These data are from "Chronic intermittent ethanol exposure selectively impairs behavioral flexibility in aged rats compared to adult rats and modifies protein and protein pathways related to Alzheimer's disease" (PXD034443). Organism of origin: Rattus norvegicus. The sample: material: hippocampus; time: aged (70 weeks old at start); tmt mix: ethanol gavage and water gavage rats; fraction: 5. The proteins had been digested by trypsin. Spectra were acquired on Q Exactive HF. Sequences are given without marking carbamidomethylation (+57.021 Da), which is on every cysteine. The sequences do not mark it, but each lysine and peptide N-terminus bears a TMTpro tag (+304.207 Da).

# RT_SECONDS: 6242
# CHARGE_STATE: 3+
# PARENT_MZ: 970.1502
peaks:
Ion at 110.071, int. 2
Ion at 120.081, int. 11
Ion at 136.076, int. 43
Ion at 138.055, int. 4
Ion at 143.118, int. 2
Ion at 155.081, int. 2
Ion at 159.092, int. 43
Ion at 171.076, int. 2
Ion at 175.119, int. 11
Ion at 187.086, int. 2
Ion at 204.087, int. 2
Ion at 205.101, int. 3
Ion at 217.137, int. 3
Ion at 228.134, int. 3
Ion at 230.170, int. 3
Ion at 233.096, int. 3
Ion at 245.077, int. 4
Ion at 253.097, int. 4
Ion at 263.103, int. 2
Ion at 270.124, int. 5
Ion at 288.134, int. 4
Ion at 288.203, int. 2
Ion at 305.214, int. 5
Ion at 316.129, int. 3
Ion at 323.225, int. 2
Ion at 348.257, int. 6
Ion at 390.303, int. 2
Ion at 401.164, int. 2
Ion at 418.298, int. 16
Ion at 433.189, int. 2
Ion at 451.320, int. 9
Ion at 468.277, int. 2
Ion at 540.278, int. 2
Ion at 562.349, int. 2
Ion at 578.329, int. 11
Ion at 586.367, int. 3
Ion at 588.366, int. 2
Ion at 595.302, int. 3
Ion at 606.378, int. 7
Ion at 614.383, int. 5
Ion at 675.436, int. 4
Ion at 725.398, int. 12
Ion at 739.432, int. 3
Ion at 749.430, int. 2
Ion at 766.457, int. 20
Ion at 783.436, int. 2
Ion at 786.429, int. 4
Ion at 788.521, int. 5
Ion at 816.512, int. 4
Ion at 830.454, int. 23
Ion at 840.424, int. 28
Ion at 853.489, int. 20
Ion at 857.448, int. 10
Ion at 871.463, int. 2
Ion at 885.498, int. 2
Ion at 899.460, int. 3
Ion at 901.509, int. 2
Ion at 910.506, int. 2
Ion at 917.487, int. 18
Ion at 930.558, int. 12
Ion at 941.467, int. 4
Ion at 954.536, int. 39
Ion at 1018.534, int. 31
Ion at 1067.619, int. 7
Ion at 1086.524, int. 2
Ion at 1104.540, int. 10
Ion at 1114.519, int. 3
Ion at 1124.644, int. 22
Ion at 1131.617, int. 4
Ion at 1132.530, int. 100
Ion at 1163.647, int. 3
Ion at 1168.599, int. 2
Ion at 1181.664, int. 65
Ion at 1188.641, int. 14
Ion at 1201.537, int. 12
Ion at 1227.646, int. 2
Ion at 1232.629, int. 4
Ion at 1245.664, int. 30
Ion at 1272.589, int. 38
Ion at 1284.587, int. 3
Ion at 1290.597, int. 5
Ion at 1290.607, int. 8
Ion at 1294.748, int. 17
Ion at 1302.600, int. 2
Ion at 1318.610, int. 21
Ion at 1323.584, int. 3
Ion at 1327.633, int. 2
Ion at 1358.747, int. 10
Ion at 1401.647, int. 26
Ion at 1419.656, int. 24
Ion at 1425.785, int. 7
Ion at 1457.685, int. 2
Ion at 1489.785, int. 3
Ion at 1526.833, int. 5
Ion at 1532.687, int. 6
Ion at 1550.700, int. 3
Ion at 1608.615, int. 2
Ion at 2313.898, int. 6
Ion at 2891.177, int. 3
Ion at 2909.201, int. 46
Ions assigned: 175.119: y1 +R; 288.203: y2 +I; 586.367: y5 +ANL; 830.454: y7 +PM(+15.99); 917.487: y8 +S; 1018.534: y9 +T; 1131.617: y10 +I; 1188.641: y11 +G; 1245.664: y12 +G; 1358.747: y13 +I; 1489.785: y14 +M; 418.298: b1 +I; 578.329: b2 +C; 725.398: b3 +F; 840.424: b4 +D; 1132.530: b6 +EY; 1318.610: b7 +W; 1419.656: b8 +T; 1550.700: b9 +M; 766.457: y7-CH4SO; 853.489: y8-CH4SO; 954.536: y9-CH4SO; 1067.619: y10-CH4SO; 1124.644: y11-CH4SO; 1181.664: y12-CH4SO; 1227.646: y12-H2O; 1294.748: y13-CH4SO; 1425.785: y14-CH4SO; 1526.833: y15-CH4SO; 1114.519: b6-H2O; 1401.647: b8-H2O; 1532.687: b9-H2O; 390.303: a1; 1104.540: a6; 1290.607: a7; 205.101: int(TM-CO); 228.134: int(NL); 233.096: int(TM); 245.077: int(DE); 263.103: int(FD); 270.124: int(WT-H2O); 288.134: int(WT); 120.081: F immonium; 136.076: Y immonium; 159.092: W immonium; 305.214: cleaved tag
First choice: ICFDEYWTMIGGITSPM(+15.99)ANLIR
Estimated confidence: 0.99
Mods: oxidation on M17; Mass error: -0.2 ppm; Matched intensity: 73%; Cleavages seen: 17 of 21; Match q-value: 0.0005; Protein: Protein S100-A16 (S100a16, A6J6N9); Position in protein: 74-95; Organism: Rattus norvegicus